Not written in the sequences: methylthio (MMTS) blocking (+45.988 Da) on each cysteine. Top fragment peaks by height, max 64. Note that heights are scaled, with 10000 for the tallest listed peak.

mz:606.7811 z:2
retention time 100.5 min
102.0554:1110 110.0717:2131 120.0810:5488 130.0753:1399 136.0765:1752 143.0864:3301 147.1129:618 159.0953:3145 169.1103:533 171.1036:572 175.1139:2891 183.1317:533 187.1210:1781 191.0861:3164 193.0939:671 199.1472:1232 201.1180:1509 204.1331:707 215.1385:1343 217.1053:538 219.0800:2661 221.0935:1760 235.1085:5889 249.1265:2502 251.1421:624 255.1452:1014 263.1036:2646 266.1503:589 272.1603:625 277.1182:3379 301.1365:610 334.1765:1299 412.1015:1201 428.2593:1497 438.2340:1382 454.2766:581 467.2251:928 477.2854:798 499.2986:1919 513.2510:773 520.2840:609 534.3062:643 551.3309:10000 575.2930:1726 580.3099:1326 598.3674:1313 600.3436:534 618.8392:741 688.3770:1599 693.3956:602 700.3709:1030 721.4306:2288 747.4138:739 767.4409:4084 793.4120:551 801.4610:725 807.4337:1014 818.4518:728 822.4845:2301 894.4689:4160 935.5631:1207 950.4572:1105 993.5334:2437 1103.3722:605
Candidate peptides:
1. DFCIIHYAGK | 95%
Formula: C55H81N13O14S2 | Cleavages seen: 7 of 9 | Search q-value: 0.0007 | Order not fixed by the main ion series: D1-F2, Y7-A8
Fragment matches: y1 (147.1129) | y2 (204.1331) | y4 (438.2340) | y5 (575.2930) | y6 (688.3770) | y7 (801.4610) | y8 (950.4572) | b2 (263.1036) | b3 (412.1015) | a2 (235.1085) | H immonium (110.0717) | F immonium (120.0810) | Y immonium (136.0765)

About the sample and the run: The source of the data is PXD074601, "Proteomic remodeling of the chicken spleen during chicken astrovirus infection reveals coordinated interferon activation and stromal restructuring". Species sampled: Gallus gallus. enzyme=trypsin. Acquired on Q Exactive.